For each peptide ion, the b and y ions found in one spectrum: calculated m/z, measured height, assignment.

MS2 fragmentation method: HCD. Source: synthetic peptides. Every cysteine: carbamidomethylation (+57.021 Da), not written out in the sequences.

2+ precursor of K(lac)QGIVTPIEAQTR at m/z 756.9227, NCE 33
  175.119 ... 115 <y1>
  276.167 ... 20 <y2>
  329.182 ... 441 <b2>
  386.203 ... 398 <b3>
  404.225 ... 24 <y3>
  407.725 ... 19 <y7++>
  455.274 ... 9 <b8++>
  475.262 ... 140 <y4>
  499.287 ... 145 <b4>
  555.314 ... 9 <b10++>
  564.325 ... 5 <y10++>
  598.356 ... 25 <b5>
  604.305 ... 58 <y5>
  699.404 ... 7 <b6>
  717.389 ... 23 <y6>
  814.442 ... 690 <y7>
  915.489 ... 601 <y8>
  1014.558 ... 856 <y9>
  1127.642 ... 133 <y10>
  1184.663 ... 999 <y11>
  1312.722 ... 70 <y12>

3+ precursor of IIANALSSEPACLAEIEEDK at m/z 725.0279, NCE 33
  147.113 ... 200 <y1>
  227.175 ... 245 <b2>
  262.140 ... 266 <y2>
  298.213 ... 86 <b3>
  391.182 ... 184 <y3>
  412.255 ... 83 <b4>
  417.198 ... 33 <y7++>
  483.293 ... 389 <b5>
  520.225 ... 370 <y4>
  553.755 ... 21 <y9++>
  596.377 ... 123 <b6>
  633.309 ... 354 <y5>
  637.800 ... 281 <y11++>
  683.409 ... 26 <b7>
  762.352 ... 391 <y6>
  833.389 ... 999 <y7>
  899.483 ... 202 <b9>
  938.436 ... 25 <y17++>
  946.473 ... 489 <y8>
  1067.573 ... 31 <b11>
  1106.503 ... 460 <y9>
  1177.541 ... 223 <y10>
  1227.604 ... 38 <b12>
  1274.593 ... 392 <y11>
  1490.668 ... 36 <y13>
  1577.700 ... 25 <y14>

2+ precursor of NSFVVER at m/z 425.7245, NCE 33
  175.119 ... 540 <y1>
  202.082 ... 163 <b2>
  251.653 ... 12 <y4++>
  304.162 ... 145 <y2>
  349.151 ... 113 <b3>
  403.230 ... 679 <y3>
  502.298 ... 999 <y4>
  649.367 ... 626 <y5>
  736.399 ... 176 <y6>

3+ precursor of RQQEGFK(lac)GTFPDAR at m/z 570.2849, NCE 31
  175.119 ... 185 <y1>
  181.095 ... 53 <y3++>
  207.116 ... 6 <b3++>
  229.622 ... 122 <y4++>
  246.156 ... 483 <y2>
  271.638 ... 12 <b4++>
  285.167 ... 16 <b2>
  303.156 ... 104 <y5++>
  353.680 ... 19 <y6++>
  361.183 ... 53 <y3>
  413.226 ... 66 <b3>
  458.236 ... 519 <y4>
  542.268 ... 162 <b4>
  552.775 ... 82 <b9++>
  584.293 ... 29 <y10++>
  599.290 ... 144 <b5>
  605.304 ... 83 <y5>
  626.309 ... 8 <b10++>
  706.352 ... 84 <y6>
  746.358 ... 450 <b6>
  763.373 ... 999 <y7>
  946.474 ... 143 <b7>
  963.489 ... 38 <y8>
  1104.543 ... 25 <b9>
  1167.579 ... 11 <y10>
  1251.612 ... 11 <b10>